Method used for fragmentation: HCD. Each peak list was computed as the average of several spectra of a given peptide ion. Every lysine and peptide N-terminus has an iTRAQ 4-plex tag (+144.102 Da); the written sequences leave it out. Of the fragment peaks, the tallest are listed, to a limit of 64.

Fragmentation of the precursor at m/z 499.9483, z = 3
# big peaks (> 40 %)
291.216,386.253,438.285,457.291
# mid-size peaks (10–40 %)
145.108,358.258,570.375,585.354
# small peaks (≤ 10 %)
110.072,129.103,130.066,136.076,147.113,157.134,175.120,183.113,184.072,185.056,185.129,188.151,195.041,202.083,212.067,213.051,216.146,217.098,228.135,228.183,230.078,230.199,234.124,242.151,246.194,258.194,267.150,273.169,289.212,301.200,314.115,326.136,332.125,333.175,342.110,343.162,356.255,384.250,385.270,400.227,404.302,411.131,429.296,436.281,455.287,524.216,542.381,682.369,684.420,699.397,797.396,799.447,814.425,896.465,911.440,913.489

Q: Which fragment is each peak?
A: 457.29 is b4 | 291.22 is y1 | 438.29 is y2 | 386.25 is b3 | 358.26 is a3 | 570.38 is b5 | 585.35 is y3 | 145.11 is tag ion | 273.17 is b2 | 230.08 is int ND | 429.30 is a4 | 799.45 is b7 | 684.42 is b6 | 216.15 is b1 | 542.38 is a5 | 682.37 is y4-NH3 | 913.49 is b8 | 699.40 is y4 | 228.14 is int LN | 797.40 is y5-NH3 | 202.08 is int ND-CO | 157.13 is int LA-CO | 188.15 is a1 | 896.47 is b8-NH3 | 911.44 is y6-NH3 | 185.13 is int LA | 814.43 is y5 | 524.22 is int DNFF | 343.16 is int LND | 242.15 is int GLA

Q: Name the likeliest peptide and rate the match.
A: {"AGLALNDNFFK": "almost certain"}

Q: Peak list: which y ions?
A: y1, y2, y3, y4 and y5.

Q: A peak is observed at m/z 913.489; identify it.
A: The m/z 913.489 peak is b8, meaning the first 8 residues (AGLALNDN), charge 1+.

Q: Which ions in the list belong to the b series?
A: b1, b2, b3, b4, b5, b6, b7 and b8.